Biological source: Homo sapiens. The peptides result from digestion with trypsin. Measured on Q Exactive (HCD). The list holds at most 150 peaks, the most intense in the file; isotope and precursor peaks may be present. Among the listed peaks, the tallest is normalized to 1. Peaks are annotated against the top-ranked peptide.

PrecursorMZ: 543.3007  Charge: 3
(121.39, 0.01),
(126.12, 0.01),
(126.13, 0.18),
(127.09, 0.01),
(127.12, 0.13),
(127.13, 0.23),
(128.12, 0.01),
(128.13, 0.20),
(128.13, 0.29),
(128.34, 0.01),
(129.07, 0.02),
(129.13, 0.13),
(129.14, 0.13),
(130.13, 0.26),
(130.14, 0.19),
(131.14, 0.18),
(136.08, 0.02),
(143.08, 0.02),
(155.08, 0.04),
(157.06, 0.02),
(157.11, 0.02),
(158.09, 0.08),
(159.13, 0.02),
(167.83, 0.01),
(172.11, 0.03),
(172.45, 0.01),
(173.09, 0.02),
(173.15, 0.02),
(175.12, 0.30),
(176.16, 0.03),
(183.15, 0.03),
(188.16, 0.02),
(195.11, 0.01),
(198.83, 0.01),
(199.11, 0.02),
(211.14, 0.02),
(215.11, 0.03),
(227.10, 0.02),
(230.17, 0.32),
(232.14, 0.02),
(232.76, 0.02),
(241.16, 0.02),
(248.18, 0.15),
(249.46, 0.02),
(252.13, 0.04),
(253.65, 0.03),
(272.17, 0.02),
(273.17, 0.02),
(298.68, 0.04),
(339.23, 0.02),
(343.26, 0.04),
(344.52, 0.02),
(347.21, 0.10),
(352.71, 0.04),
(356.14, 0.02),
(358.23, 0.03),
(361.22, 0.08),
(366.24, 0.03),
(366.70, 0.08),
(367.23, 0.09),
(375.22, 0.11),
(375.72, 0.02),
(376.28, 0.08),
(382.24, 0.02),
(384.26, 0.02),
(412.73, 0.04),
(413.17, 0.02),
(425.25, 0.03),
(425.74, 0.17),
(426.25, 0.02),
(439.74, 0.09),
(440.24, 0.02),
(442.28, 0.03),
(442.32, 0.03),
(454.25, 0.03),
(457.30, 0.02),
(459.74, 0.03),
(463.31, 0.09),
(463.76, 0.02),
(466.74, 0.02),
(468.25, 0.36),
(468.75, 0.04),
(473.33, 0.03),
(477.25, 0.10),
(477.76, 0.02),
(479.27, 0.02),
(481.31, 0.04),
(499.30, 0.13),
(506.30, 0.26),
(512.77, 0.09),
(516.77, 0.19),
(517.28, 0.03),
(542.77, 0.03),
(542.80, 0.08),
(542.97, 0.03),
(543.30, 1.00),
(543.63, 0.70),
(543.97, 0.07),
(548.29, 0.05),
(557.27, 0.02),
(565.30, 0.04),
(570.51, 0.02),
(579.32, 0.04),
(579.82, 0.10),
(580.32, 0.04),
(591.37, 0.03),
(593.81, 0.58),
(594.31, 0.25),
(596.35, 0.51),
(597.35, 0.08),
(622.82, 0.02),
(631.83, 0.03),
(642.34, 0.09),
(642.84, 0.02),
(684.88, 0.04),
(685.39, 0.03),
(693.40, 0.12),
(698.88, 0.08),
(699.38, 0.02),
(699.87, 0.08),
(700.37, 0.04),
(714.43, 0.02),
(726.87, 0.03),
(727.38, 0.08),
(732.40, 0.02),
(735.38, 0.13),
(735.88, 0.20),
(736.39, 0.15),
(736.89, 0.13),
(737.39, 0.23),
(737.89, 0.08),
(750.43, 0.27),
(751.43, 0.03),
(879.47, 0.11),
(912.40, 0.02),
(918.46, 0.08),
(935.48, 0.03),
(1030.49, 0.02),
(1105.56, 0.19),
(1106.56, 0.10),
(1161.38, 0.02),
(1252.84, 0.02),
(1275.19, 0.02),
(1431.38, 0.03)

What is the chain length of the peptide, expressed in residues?
It has 13 residues.

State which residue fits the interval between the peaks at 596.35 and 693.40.
The peaks are 97.05 apart, matching proline (P) with residue mass 97.05.

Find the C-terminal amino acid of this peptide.
Arginine, written R.

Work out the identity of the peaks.
126.12 is reporter, 126.13 is reporter, 127.09 is internal GP-CO, 127.12 is reporter, 127.13 is reporter, 128.12 is reporter, 128.13 is reporter, 128.13 is reporter, 129.13 is reporter, 129.14 is reporter, 130.13 is reporter, 130.14 is reporter, 131.14 is reporter, 155.08 is internal GP, 157.11 is y1-H2O, 158.09 is y1-NH3, 175.12 is y1, 183.15 is internal PL-CO, 195.11 is internal PP, 199.11 is internal PE-CO, 211.14 is internal PL, 215.11 is y2-NH3, 227.10 is internal PE, 230.17 is cleaved tag, 232.14 is y2, 252.13 is internal GPP, 253.65 is b2-NH3++, 298.68 is y6++, 339.23 is a1, 347.21 is y7++, 356.14 is internal PEE, 366.70 is b4-NH3++, 367.23 is b1, 375.22 is b4++, 375.72 is b4++ isotope, 413.17 is internal PEEG, 425.25 is y4-NH3, 439.74 is b5++, 440.24 is b5++ isotope, 442.28 is y4, 459.74 is b6-NH3++, 468.25 is b6++, 468.75 is b6++ isotope, 499.30 is y5, 506.30 is b2-NH3, 516.77 is b7++, 517.28 is b7++ isotope, 543.30 is p+++, 543.63 is p+++ isotope, 543.97 is p+++ 2nd isotope, 565.30 is b8++, 579.32 is y6-NH3, 593.81 is b9++, 594.31 is b9++ isotope, 596.35 is y6, 597.35 is y6 isotope, 622.82 is y12-NH3++, 642.34 is b10++, 642.84 is b10++ isotope, 693.40 is y7, 698.88 is b11++, 699.38 is b11++ isotope, 732.40 is b4-NH3, 750.43 is y8, 751.43 is y8 isotope, 879.47 is y9, 918.46 is b6-NH3, 935.48 is b6, 1105.56 is y11, 1106.56 is y11 isotope

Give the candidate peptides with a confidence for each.
  [TMT6plex]-HRPEEGPPGPLGR, probability 0.99

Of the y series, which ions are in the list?
y1, y2, y4, y5, y6, y7, y8, y9 and y11.